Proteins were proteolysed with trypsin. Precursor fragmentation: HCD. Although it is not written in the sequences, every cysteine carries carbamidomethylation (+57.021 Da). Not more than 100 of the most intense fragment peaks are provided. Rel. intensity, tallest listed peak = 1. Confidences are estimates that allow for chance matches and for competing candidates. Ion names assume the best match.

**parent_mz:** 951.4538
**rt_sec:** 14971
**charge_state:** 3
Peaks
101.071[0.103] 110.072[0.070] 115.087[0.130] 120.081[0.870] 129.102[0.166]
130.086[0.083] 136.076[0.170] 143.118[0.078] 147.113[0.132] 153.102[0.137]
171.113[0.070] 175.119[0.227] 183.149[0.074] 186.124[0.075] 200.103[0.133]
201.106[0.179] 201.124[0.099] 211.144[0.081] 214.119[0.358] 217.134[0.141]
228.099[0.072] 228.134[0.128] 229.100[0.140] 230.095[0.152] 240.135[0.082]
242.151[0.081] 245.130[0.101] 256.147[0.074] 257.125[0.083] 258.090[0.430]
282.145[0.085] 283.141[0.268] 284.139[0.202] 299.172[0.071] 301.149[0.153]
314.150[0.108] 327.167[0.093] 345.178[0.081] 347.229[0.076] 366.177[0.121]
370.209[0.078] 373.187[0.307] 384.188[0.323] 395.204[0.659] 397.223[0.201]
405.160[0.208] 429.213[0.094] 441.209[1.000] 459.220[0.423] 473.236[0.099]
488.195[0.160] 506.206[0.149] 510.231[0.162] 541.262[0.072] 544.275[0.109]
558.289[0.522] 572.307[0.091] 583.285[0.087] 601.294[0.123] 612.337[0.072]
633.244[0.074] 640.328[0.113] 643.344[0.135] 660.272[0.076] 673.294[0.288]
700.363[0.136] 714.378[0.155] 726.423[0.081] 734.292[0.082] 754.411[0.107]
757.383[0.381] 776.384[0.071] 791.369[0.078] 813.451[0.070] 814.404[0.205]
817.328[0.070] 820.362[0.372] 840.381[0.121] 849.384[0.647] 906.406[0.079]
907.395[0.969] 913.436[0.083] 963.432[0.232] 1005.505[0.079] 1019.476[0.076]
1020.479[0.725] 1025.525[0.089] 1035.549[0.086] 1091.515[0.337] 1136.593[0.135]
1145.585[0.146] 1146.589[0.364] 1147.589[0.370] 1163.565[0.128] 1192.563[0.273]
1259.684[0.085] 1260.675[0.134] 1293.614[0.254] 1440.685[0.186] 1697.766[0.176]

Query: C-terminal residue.
R, that is, arginine.

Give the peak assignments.
- 175.12: y1 +R
- 395.20: y3 +GY
- 510.23: y4 +D
- 673.29: y5 +Y
- 820.36: y6 +F
- 907.40: y7 +S
- 1020.48: y8 +L
- 1091.52: y9 +A
- 1192.56: y10 +T
- 1293.61: y11 +T
- 1440.69: y12 +F
- 1697.77: y14 +PC
- 849.38: y14^2
- 963.43: y16^2 +PM
- 913.44: y25^3
- 214.12: b2 +[Carbamyl]-AV
- 301.15: b3 +S
- 459.22: b5 +TG
- 558.29: b6 +V
- 757.38: b8 +QA
- 814.40: b9 +G
- 840.38: y14-H2O^2
- 283.14: b3-H2O
- 384.19: b4-H2O
- 441.21: b5-H2O
- 186.12: a2
- 143.12: internal GI-CO
- 171.11: internal GI
- 183.15: internal IP-CO
- 200.10: internal QA
- 201.11: internal PM-CO
- 201.12: internal LS
- 211.14: internal IP
- 228.13: internal VQ
- 229.10: internal PM
- 230.10: internal PC-CO
- 242.15: internal AGI
- 257.13: internal QAG
- 258.09: internal PC
- 299.17: internal VQA
- 345.18: internal VSTG
- 370.21: internal QAGI
- 405.16: internal PCF
- 506.21: internal PCFT
- 101.07: Imm-Q
- 120.08: Imm-F
- 136.08: Imm-Y

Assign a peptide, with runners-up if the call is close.
[Carbamyl]-AVSTGVQAGIPMPCFTTALSFYDGYR
Chance of being right: 0.99
Lower-ranked matches: none in contention